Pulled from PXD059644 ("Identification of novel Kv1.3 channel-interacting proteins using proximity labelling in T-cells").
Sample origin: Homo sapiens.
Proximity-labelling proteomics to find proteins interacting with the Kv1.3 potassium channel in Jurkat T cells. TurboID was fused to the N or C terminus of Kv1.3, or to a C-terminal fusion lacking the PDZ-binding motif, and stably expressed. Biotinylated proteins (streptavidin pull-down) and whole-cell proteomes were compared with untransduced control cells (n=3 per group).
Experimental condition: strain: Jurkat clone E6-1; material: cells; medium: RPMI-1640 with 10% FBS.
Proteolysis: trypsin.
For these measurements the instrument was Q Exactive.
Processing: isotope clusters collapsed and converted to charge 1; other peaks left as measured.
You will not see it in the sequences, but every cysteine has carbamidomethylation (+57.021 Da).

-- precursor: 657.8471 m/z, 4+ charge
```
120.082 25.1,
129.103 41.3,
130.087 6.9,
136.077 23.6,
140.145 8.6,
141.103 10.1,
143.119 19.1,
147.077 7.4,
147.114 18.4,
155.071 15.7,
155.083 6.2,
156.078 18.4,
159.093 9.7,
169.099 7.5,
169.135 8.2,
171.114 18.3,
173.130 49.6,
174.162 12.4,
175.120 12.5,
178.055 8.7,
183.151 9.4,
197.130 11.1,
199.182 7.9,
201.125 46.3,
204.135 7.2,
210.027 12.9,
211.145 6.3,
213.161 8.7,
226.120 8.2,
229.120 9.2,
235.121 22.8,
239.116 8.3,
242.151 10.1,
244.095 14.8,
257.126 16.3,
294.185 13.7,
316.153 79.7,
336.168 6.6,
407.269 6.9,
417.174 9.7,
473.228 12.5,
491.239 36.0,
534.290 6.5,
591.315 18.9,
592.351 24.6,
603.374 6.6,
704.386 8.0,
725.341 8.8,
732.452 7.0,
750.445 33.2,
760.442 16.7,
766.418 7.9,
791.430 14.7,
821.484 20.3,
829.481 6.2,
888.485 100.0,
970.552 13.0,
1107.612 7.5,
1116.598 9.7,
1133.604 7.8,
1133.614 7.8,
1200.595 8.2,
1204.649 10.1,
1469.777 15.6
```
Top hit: SSPPVLQGPAPAGFSQHPGLLVPHTH
Confidence: 90%
Molecular formula: C120H182N34O33
Theoretical neutral mass: 2627.3609 Da
Explained intensity: 17%
Backbone bonds with an ion: 7 of 25
Protein match: Protein transport protein Sec16A (SEC16A, O15027)
Location: 73-98
Taxon: Homo sapiens
Order taken from the database: S1-G8, P9-G13, F14-Q16, P18-V22, P23-H24
Explained peaks:
m/z 120.082: imm. F
m/z 147.077: a2
m/z 156.078: y1
m/z 239.116: y2-H2O
m/z 257.126: y2
m/z 473.228: y4-H2O
m/z 491.239: y4
m/z 766.418: b8
m/z 791.430: b24+++
m/z 970.552: y9
m/z 1107.612: y10
m/z 1469.777: y13